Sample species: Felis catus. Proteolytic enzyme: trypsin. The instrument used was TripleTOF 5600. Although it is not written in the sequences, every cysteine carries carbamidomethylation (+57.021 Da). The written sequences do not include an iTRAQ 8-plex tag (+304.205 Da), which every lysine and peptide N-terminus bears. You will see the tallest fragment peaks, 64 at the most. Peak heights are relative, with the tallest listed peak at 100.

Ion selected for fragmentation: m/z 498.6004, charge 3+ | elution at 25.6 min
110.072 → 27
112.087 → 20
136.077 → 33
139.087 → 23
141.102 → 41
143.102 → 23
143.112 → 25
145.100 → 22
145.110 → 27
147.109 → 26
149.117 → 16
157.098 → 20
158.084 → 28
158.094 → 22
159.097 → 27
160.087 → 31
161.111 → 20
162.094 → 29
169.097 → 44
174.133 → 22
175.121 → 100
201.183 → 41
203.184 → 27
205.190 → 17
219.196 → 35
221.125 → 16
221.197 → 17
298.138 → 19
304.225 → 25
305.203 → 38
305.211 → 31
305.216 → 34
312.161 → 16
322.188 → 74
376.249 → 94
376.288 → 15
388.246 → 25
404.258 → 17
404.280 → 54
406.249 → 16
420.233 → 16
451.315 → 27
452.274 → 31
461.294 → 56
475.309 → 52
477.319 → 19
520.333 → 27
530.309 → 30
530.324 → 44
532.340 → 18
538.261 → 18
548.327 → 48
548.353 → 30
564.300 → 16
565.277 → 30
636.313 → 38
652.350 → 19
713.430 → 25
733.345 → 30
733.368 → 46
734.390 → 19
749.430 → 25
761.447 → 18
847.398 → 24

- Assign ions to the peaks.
  y1 +R at 175.121, y2 +F at 322.188, y4 +EN at 565.277, y5 +A at 636.313, y6 +P at 733.368, y7 +N at 847.398, b1 +V at 404.280, b2 +G at 461.294, b3 +S at 548.327, b5 +VN at 761.447, y1-NH3 at 158.094, b3-H2O at 530.324, a1 at 376.288, a3 at 520.333, int(PAE) at 298.138, imm(R-NH3) at 112.087, intact tag at 305.211

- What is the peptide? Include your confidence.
  1. VGSVNPAENFR: confident

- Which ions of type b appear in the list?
  b1, b2, b3 and b5.

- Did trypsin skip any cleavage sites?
  None.

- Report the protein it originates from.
  X-ray repair cross-complementing protein 5 (XRCC5, A0ABI7YKN4), residues 569 to 579.